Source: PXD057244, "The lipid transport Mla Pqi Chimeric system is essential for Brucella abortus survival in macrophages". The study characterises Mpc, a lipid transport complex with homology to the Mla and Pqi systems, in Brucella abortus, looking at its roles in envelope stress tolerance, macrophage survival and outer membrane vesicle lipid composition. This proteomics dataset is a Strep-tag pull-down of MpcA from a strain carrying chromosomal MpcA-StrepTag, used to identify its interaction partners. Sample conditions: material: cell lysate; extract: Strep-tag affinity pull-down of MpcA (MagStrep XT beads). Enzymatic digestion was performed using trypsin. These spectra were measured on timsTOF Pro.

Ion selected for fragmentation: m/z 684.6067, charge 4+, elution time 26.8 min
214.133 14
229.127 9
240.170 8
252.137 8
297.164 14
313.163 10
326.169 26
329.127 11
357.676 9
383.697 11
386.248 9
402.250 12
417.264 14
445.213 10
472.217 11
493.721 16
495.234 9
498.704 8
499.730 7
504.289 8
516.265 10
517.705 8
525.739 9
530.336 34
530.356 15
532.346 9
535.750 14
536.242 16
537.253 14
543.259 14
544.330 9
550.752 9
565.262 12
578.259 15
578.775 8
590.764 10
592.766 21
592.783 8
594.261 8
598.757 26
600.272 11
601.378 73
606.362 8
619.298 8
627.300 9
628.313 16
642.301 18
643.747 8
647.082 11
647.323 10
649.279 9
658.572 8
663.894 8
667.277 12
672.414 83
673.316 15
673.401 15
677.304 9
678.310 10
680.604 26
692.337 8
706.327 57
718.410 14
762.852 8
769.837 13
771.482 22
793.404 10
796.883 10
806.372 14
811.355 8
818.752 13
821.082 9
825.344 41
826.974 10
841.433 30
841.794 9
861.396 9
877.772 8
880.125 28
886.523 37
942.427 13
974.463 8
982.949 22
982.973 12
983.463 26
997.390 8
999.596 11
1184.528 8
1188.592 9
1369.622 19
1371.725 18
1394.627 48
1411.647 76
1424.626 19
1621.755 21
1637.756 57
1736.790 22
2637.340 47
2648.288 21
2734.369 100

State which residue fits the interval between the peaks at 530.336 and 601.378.
The residue matching the gap of 71.042 is alanine (A), residue mass 71.037.

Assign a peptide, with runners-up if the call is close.
  VNAGPNHQHEAQQPEVLDVAALNRK [0.99]

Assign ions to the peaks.
326.17 [int(PEV)], 386.25 [y7++], 417.26 [y3], 530.34 [y4], 536.24 [b6-NH3], 578.26 [b11++], 601.38 [y5], 642.30 [b12++], 672.41 [y6], 673.32 [b7-NH3], 706.33 [b13++], 718.41 [y13-NH3++], 771.48 [y7], 841.43 [y23+++], 886.52 [y8], 974.46 [b18-NH3++], 982.97 [b18++], 999.60 [y9], 1188.59 [y21-H2O++], 1394.63 [b13-NH3], 1411.65 [b13], 1637.76 [b15], 1736.79 [b16]